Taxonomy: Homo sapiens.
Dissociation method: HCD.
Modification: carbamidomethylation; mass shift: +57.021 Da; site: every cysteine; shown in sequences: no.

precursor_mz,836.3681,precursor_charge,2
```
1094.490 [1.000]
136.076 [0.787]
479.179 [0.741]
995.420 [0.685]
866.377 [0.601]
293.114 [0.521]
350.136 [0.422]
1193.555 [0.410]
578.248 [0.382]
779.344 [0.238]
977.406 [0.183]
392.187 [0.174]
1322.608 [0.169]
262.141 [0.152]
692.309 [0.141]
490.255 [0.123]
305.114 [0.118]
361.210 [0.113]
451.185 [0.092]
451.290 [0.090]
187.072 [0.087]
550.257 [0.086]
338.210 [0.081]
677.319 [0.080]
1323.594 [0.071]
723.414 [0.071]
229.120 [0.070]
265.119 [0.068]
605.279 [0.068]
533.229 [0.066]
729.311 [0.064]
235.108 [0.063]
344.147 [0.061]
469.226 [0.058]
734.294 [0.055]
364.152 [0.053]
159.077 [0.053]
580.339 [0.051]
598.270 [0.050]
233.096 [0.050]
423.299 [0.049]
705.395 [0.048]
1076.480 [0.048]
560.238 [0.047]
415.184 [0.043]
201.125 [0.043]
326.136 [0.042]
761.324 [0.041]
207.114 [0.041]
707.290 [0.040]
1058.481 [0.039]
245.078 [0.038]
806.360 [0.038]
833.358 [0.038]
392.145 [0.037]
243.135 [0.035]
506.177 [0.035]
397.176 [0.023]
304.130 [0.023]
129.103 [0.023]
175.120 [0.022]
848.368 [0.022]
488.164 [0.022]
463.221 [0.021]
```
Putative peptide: DAYEVVESSSDEVDK
Certainty: very high
Mods: none
Chemical formula: C69H106N16O32
Theoretical neutral mass: 1670.7159 Da
Precursor error: +3.4 ppm
Intensity explained: 84%
Source protein: Pleckstrin homology domain-containing family G member 5 (PLEKHG5, O94827)
Residues: 546-560
Observed mass: 1670.722 Da
Residues whose order the peaks leave open: D1-A2, D14-K15
Ions assigned:
```
1094.490 [1.000] "y10"
136.076 [0.787] "immonium Y"
479.179 [0.741] "b4"
995.420 [0.685] "y9"
866.377 [0.601] "y8"
293.114 [0.521] "internal YE"
350.136 [0.422] "b3"
1193.555 [0.410] "y11"
578.248 [0.382] "b5"
779.344 [0.238] "y7"
977.406 [0.183] "y9-H2O"
392.187 [0.174] "?"
1322.608 [0.169] "y12"
262.141 [0.152] "y2"
692.309 [0.141] "y6"
490.255 [0.123] "y4"
305.114 [0.118] "?"
361.210 [0.113] "y3"
451.185 [0.092] "a4"
451.290 [0.090] "?"
187.072 [0.087] "b2"
550.257 [0.086] "a5"
338.210 [0.081] "?"
677.319 [0.080] "b6"
1323.594 [0.071] "?"
723.414 [0.071] "?"
229.120 [0.070] "internal EV"
265.119 [0.068] "internal YE-CO"
605.279 [0.068] "y5"
533.229 [0.066] "?"
729.311 [0.064] "?"
235.108 [0.063] "internal AY"
344.147 [0.061] "internal DEV"
469.226 [0.058] "?"
734.294 [0.055] "?"
364.152 [0.053] "internal AYE"
159.077 [0.053] "a2"
580.339 [0.051] "?"
598.270 [0.050] "?"
233.096 [0.050] "?"
423.299 [0.049] "?"
705.395 [0.048] "?"
1076.480 [0.048] "y10-H2O"
560.238 [0.047] "b5-H2O"
415.184 [0.043] "?"
201.125 [0.043] "internal EV-CO"
326.136 [0.042] "internal DEV-H2O"
761.324 [0.041] "?"
207.114 [0.041] "internal AY-CO"
707.290 [0.040] "?"
1058.481 [0.039] "?"
245.078 [0.038] "internal DE"
806.360 [0.038] "b7"
833.358 [0.038] "?"
392.145 [0.037] "?"
243.135 [0.035] "?"
506.177 [0.035] "?"
397.176 [0.023] "?"
304.130 [0.023] "?"
129.103 [0.023] "y1-H2O"
175.120 [0.022] "?"
848.368 [0.022] "y8-H2O"
488.164 [0.022] "?"
463.221 [0.021] "internal AYEV"
```